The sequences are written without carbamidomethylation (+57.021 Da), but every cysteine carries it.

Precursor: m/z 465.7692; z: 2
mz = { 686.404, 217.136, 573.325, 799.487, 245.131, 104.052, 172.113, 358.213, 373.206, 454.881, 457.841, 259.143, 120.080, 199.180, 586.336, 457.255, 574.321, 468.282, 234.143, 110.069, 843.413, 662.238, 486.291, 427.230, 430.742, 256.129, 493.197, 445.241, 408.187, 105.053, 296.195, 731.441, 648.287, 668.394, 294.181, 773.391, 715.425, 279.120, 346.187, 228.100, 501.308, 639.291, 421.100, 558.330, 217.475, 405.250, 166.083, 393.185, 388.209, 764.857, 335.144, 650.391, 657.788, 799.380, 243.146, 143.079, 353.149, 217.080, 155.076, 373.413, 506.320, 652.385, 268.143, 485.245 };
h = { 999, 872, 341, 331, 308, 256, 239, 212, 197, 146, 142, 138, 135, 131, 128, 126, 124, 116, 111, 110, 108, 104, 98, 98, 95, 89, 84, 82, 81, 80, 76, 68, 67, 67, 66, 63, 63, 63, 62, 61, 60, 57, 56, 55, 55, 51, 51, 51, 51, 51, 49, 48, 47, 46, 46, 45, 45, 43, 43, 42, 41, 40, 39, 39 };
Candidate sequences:
* MLLSLPEK (prob. 0.99)
PTMs: none
Formula: C42H75N9O12S
Theoretical neutral mass: 929.5256 Da
Intensity explained: 53%
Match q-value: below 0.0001
Source protein: Cell cycle and apoptosis regulator protein 2 (CCAR2, Q8N163)
Location: 559-566
Organism: Homo sapiens
Neutral mass: 929.524 Da
Residues whose order the peaks leave open: P6-K8
Fragment matches: 373.206 [y3 +PEK], 486.291 [y4 +L], 573.325 [y5 +S], 686.404 [y6 +L], 799.487 [y7 +L], 245.131 [b2 +ML], 358.213 [b3 +L], 445.241 [b4 +S], 558.330 [b5 +L], 468.282 [y4-H2O], 668.394 [y6-H2O], 427.230 [b4-H2O], 217.136 [a2], 457.255 [parent-NH3²⁺], 104.052 [immonium M]

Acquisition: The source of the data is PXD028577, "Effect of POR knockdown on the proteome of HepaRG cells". The analysed material came from Homo sapiens. Recorded for this sample: strain: HepaRG; material: differentiated HepaRG cells. The digest was prepared with trypsin. Instrument: 6550 iFunnel Q-TOF LC/MS.